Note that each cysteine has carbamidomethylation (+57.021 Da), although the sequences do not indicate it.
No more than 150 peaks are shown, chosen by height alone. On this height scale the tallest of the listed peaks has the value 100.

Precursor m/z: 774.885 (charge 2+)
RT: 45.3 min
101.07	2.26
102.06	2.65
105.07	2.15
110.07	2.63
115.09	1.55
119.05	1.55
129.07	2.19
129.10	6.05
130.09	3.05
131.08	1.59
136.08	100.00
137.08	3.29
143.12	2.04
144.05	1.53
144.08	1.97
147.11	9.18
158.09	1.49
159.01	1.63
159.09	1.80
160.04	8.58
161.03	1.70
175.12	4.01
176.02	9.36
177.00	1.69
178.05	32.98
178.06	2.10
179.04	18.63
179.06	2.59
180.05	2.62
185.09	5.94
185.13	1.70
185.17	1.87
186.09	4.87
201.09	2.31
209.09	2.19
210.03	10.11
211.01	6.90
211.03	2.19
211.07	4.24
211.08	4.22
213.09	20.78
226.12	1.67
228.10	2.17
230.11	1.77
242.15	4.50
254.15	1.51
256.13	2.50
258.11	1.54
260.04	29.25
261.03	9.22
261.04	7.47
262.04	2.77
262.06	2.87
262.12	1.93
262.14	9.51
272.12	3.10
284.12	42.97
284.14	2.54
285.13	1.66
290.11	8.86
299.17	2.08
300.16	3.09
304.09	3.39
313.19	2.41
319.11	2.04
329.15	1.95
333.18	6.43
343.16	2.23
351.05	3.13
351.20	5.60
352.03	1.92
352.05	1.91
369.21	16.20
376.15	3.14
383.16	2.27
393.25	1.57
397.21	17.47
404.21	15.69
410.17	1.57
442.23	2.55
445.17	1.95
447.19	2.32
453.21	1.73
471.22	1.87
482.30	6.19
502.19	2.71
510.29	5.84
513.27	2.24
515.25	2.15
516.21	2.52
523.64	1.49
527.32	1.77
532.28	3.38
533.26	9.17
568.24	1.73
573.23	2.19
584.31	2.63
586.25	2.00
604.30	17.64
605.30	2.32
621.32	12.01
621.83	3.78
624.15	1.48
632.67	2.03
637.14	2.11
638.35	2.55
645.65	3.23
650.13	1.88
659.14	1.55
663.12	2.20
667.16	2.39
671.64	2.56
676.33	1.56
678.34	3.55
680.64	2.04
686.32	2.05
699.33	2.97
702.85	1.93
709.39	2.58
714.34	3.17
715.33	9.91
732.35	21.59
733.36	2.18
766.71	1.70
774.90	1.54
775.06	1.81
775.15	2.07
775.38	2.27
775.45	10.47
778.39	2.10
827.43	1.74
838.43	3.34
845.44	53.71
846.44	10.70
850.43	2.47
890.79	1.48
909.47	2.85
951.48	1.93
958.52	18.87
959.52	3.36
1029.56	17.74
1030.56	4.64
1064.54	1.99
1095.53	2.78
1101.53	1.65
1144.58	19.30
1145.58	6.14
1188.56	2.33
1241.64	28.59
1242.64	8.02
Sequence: GSYPDAILQAQ[Deamidated]AADK (near certain, 99%)
Molecular formula: C67H105N17O25
Calculated monoisotopic mass: 1547.7468 Da
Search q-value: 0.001
Taxon: Homo sapiens
Fragment assignments: 101.07: imm. Q, 129.10: y1-H2O, 130.09: y1-NH3, 136.08: imm. Y, 137.08: imm. Y iso1, 147.11: y1, 185.09: int PD-CO, 185.13: int AI, 201.09: int AQ[Deamidated], 213.09: int PD, 242.15: int LQ, 258.11: int AAD, 262.14: y2, 272.12: int AQ[Deamidated]A, 284.12: int PDA, 285.13: int PDA iso1, 290.11: b3-H2O, 300.16: int DAI, 313.19: int LQA, 329.15: int QAQ[Deamidated], 333.18: y3, 343.16: int AQ[Deamidated]AA, 376.15: int YPD, 397.21: int PDAI, 404.21: y4, 442.23: int LQAQ[Deamidated], 447.19: int YPDA, 502.19: b5-H2O, 510.29: int PDAIL, 515.25: y5-H2O, 533.26: y5, 573.23: b6-H2O, 604.30: y6, 605.30: y6 iso1, 621.32: y12++, 621.83: y12++ iso1, 638.35: int PDAILQ, 686.32: b7-H2O, 702.85: y13++, 714.34: y7-H2O, 715.33: y7-NH3, 732.35: y7, 733.36: y7 iso1, 827.43: y8-H2O, 845.44: y8, 846.44: y8 iso1, 958.52: y9, 959.52: y9 iso1, 1029.56: y10, 1030.56: y10 iso1, 1144.58: y11, 1145.58: y11 iso1, 1241.64: y12, 1242.64: y12 iso1

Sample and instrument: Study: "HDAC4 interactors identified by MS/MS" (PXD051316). Sample source (organism): Homo sapiens. Sample conditions: strain: SK-LMS-1; material: cell lysate; genotype: HDAC4-GFP expression; treatment: HDAC4-GFP pull-down (GFP-Trap beads); extract: immunoprecipitate, in-gel trypsin digest; method: nano LC-MS/MS, Top20 data-dependent acquisition. Protease: trypsin. Fragmentation method: HCD.